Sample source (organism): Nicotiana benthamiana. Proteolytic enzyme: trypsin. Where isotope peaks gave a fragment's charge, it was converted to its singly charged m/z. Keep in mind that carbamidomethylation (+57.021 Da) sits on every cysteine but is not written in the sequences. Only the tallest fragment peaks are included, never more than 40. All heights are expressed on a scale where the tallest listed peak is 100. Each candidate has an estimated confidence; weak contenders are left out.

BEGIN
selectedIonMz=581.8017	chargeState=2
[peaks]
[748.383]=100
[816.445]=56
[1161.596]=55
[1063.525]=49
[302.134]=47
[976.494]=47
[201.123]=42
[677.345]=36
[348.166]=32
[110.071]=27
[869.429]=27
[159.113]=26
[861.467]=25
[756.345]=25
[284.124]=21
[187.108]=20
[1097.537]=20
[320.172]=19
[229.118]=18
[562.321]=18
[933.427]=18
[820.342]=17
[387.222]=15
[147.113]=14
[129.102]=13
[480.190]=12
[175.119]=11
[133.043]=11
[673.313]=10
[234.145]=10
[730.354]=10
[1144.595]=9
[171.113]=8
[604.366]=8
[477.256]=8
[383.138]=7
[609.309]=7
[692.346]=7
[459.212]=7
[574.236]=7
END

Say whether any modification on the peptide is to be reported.
No modification to report.

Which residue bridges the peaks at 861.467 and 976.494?
Difference 115.027, in line with aspartate (D) (residue mass 115.027).

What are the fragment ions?
y1-H2O+ (129.10), y1+ (147.11), a2+ (159.11), b2+ (187.11), int. DI-CO (201.12), int. DI (229.12), b3-H2O+ (284.12), b3+ (302.13), y5+ (562.32), y6+ (677.35), y7+ (748.38), y8+ (861.47), y9+ (976.49), y10+ (1063.53)

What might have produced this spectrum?
VSDIADSSQLK
Reliability: 99%

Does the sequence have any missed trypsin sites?
No site was missed.

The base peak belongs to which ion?
The peak at m/z 748.383 is assigned to y7+, which represents the last 7 residues (ADSSQLK), charge 1+.

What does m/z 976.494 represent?
The peak at m/z 976.494 is assigned to y9+, which represents the last 9 residues (DIADSSQLK), charge 1+.

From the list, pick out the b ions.
b2 and b3.